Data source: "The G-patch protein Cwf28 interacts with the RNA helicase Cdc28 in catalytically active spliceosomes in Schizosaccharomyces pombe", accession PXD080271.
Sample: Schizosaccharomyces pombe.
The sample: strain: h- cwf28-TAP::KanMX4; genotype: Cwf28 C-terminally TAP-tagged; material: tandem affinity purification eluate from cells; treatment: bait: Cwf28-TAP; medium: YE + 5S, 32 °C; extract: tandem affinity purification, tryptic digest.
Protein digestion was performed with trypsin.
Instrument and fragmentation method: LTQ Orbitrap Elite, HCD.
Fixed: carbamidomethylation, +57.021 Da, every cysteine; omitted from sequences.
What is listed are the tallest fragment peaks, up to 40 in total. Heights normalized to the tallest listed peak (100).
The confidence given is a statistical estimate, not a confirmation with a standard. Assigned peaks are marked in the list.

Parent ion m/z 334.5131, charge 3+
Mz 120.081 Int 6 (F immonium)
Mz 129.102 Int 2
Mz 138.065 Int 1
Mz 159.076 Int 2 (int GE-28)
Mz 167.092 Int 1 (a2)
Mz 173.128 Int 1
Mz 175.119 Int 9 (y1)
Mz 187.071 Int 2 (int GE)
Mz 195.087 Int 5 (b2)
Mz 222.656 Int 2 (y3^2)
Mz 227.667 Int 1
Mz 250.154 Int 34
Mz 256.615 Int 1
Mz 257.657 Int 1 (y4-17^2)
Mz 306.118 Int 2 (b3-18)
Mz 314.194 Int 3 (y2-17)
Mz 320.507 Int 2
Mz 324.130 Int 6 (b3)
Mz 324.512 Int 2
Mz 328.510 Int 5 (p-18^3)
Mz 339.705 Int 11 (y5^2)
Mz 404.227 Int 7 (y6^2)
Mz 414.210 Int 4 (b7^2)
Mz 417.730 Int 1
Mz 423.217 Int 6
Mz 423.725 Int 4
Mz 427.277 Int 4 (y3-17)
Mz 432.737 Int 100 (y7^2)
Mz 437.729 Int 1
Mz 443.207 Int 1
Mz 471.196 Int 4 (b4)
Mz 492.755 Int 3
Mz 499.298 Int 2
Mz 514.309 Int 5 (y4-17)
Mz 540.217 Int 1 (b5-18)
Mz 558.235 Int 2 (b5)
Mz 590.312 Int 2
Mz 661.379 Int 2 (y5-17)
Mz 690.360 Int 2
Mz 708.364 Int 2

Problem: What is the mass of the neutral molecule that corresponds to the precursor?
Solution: 1000.517 Da; that is (m/z − 1.00728) times 3.

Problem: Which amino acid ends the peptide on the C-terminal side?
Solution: That is arginine (R).

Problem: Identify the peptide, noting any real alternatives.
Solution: HGEFSLRR
Certainty: near certain
Other candidates: -

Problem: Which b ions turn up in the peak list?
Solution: b2, b3, b4, b5 and b7.

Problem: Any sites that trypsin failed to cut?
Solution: n = 1; after R7.

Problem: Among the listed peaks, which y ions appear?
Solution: y1, y3, y5, y6 and y7.

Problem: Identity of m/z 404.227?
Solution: It is y6^2 at m/z 404.227: the last 6 residues (EFSLRR), charge 2+.